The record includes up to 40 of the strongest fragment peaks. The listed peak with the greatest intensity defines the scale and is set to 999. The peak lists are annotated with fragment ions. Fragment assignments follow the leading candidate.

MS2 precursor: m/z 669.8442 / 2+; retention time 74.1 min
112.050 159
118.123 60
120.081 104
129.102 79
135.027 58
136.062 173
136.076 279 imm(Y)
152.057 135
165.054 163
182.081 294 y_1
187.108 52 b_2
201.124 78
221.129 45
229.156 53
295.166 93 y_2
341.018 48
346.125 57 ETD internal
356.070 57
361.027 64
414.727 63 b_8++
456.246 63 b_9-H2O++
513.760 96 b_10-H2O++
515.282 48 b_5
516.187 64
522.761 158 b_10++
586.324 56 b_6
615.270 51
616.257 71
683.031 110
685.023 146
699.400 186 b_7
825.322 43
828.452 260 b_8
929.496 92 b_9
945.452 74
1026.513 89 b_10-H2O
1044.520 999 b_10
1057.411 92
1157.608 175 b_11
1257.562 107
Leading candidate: VSAKEALETDLY (confidence 99%)
Mods: none
Precursor error: +1.8 ppm
Bonds covered: 8 of 11
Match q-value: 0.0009

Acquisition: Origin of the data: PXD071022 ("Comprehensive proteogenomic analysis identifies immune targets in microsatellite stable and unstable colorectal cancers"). This sample is of Homo sapiens origin. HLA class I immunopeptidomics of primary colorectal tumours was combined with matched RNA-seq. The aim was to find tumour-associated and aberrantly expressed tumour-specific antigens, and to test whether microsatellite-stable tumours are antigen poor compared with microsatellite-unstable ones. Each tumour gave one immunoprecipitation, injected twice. Conditions of this sample: material: primary tumor tissue (rectum); clinical group: rectum adenocarcinoma; extract: HLA class I peptides (W6/32 immunoprecipitation). There was no protease digestion in this experiment. What were the spectra measured on? Orbitrap Ascend.